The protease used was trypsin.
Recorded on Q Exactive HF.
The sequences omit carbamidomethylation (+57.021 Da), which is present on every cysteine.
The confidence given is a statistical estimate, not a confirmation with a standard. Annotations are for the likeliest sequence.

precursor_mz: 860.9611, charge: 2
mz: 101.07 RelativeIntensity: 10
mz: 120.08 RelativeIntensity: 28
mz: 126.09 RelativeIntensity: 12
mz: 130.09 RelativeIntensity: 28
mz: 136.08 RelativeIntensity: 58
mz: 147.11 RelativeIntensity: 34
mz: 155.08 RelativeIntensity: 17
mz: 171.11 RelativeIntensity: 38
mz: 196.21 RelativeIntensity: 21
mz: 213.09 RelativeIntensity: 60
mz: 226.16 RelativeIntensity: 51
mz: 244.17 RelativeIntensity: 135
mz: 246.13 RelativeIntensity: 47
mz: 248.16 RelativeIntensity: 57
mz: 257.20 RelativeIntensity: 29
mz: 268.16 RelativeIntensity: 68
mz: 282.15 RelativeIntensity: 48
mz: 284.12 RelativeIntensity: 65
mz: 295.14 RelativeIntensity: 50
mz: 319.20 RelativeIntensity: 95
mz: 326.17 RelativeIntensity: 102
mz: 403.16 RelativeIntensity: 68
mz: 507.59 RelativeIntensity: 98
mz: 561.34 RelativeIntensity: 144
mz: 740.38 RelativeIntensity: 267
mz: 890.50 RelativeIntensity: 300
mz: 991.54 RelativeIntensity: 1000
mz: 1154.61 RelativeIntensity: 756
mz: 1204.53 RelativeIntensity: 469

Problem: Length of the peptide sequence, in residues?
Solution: It has 16 residues.

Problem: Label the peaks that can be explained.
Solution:
120.08  Imm-F
130.09  y1-17
136.08  Imm-Y
147.11  y1
171.11  b2
213.09  internal PD
226.16  y2-18
244.17  y2
284.12  internal APD
326.17  internal PDL
561.34  y5
740.38  y13(2+)
890.50  y8
991.54  y9
1154.61  y10

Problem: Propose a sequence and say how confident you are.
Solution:
- LGAPDLYTSEIGFLPK (prob. 99%)

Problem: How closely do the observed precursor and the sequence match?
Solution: With a calculated m/z of 860.9614, the error comes to -0.4 ppm.

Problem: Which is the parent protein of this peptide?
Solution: DNA-directed RNA polymerase subunit beta N-terminal section (rpoB1, Q8HTL6), residues 700 to 715.